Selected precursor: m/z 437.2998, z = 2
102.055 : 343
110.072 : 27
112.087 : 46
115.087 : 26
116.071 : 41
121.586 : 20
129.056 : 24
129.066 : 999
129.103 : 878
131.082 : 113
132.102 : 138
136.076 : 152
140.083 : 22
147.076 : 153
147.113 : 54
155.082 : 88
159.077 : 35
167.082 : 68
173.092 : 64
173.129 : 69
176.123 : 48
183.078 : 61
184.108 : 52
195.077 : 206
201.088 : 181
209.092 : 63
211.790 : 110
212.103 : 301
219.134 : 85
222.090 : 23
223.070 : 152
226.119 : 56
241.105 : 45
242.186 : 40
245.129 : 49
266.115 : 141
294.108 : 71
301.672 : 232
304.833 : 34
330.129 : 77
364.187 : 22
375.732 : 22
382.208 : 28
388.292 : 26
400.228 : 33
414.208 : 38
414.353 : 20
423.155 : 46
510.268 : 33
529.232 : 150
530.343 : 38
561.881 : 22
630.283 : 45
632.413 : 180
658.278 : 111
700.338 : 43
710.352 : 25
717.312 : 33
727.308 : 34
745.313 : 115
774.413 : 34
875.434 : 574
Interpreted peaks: none made
Proposed peptides: unassigned
Measured neutral mass: 872.585 Da

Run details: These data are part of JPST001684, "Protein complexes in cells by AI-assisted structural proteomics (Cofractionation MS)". Derived from Bacillus subtilis subsp. subtilis str. 168. Conditions of this sample: strain: 168. The digest was prepared with trypsin. Mass spectrometer used: Q Exactive.